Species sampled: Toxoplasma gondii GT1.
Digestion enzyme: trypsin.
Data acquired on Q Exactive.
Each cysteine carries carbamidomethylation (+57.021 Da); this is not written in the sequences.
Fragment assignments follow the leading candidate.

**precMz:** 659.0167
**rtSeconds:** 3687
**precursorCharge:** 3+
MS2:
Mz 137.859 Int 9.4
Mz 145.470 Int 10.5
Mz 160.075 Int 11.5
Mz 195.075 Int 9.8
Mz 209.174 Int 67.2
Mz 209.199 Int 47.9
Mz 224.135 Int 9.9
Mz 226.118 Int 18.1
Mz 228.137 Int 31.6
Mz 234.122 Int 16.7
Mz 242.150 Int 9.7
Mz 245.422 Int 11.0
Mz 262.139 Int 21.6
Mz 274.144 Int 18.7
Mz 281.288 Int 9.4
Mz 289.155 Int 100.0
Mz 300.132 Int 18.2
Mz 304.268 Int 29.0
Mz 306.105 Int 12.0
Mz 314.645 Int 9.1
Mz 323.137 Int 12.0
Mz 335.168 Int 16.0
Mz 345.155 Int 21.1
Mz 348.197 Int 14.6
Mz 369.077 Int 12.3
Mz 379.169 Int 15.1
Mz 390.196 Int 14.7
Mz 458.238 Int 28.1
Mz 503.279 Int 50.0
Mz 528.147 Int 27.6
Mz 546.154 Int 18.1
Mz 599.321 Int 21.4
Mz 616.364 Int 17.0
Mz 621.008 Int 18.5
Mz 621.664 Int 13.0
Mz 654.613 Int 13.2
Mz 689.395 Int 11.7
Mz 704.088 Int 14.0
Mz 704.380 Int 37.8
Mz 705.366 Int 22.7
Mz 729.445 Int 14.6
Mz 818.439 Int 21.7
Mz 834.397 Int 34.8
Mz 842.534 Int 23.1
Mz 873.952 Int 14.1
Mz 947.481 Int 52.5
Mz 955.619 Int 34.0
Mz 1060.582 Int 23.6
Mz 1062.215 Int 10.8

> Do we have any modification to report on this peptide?
None.

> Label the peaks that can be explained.
195.075 b2-NH3+, 262.139 y2+, 323.137 b3-NH3+, 390.196 y3+, 458.238 b8++, 503.279 y4+, 599.321 y10++, 704.380 y12++, 705.366 y6+, 818.439 y14++, 834.397 y7+, 873.952 y15-NH3++, 947.481 y8+, 1060.582 y9+

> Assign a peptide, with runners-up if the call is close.
* NPQLDPLHLLEAMLQDK (confidence 0.99)

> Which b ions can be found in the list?
b8.

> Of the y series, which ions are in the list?
y2, y3, y4, y6, y7, y8, y9, y10, y12 and y14.